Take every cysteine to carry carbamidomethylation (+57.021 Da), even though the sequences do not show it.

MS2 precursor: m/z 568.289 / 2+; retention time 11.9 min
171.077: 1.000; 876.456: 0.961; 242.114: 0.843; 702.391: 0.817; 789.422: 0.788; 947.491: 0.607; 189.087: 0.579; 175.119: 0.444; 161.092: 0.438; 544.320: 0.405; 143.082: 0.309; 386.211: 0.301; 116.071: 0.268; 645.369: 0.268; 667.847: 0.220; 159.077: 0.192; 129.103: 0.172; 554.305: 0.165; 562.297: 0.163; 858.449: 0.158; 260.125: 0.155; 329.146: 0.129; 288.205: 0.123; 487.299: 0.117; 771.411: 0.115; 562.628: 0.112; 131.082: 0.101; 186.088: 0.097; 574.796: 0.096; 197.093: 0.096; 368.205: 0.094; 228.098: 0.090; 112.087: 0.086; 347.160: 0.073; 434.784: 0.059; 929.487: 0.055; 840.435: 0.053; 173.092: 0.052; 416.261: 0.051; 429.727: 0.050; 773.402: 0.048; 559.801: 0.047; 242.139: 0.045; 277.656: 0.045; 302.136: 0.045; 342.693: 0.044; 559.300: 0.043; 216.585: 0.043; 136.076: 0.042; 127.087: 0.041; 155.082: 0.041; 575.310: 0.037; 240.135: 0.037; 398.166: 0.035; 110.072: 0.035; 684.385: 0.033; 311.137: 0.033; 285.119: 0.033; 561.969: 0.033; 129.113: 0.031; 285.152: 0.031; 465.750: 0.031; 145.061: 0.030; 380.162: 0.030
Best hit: STASSGTGAQIR
Match confidence: confident
Elemental formula: C44H78N16O19; Bonds covered: 10 of 11; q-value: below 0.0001; Taxon: Frankia alni; Order not fixed by the main ion series: S1-T2
What each peak is:
ion	m/z
b2-H2O	171.077
y9	876.456
b3-H2O	242.114
y7	702.391
y8	789.422
y10	947.491
b2	189.087
y1	175.119
a2	161.092
y5	544.320
y8-H2O 2+	386.211
y6	645.369
int. AS	159.077
y9-H2O	858.449
b3	260.125
b4-H2O	329.146
y2	288.205
y4	487.299
y8-H2O	771.411
int. AS-CO	131.082
immonium R-NH3	112.087
b4	347.160
y10-H2O	929.487
int. TA	173.092
y3	416.261
y9-H2O 2+	429.727
y7-H2O 2+	342.693
int. TA-H2O	155.082
y7-H2O	684.385
immonium R	129.113
int. SG	145.061

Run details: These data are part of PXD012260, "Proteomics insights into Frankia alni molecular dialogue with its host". The sample is from Frankia alni ACN14a. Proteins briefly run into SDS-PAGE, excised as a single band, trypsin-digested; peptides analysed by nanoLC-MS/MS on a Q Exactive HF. The sample: strain: ACN14a. Protease: trypsin.